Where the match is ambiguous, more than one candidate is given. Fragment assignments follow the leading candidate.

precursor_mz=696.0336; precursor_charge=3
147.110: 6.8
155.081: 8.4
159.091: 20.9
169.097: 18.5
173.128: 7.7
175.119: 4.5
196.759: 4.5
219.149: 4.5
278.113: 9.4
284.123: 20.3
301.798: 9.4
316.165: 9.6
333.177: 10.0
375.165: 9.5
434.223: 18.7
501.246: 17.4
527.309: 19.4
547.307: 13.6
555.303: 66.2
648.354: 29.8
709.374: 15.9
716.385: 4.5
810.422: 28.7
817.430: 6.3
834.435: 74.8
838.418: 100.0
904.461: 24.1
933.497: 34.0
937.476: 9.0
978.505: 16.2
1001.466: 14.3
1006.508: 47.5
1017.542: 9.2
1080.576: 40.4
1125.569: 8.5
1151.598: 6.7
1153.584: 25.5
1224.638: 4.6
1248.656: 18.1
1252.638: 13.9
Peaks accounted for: y1 at 147.110; y3 at 333.177; y4 at 434.223; y5 at 547.307; y6 at 648.354; y7 at 834.435; y8 at 933.497; y9 at 1080.576; y10 at 1151.598; y11 at 1248.656; b5 at 555.303; b7 at 709.374; b8 at 838.418; b10 at 1006.508; b11 at 1153.584; b12 at 1252.638; y6-NH3++ at 316.165; a5 at 527.309; a8 at 810.422; int. GP at 155.081; int. PA at 169.097; int. PGE at 284.123; immonium W at 159.091
Possible peptides:
1) RGPPFPGEPAFVWTITGEK [almost certain, 99%]
PTMs: none | Formula: C99H144N24O26 | Theoretical neutral mass: 2085.0684 Da | Matched intensity: 80% | Cleavages seen: 12 of 18 | Protein's organism: Sordaria macrospora | Order not fixed by the main ion series: R1-F5, P6-G7, G17-E18

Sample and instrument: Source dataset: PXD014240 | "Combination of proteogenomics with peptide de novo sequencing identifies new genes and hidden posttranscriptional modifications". The sample was prepared from Sordaria macrospora. Sample conditions: strain: R19027 (wild type); genotype: wild type; genome: PRJNA391581; material: mycelium; time: 7 days; medium: BMM liquid medium; method: trypsin digestion, pH 8. The peptides result from digestion with trypsin.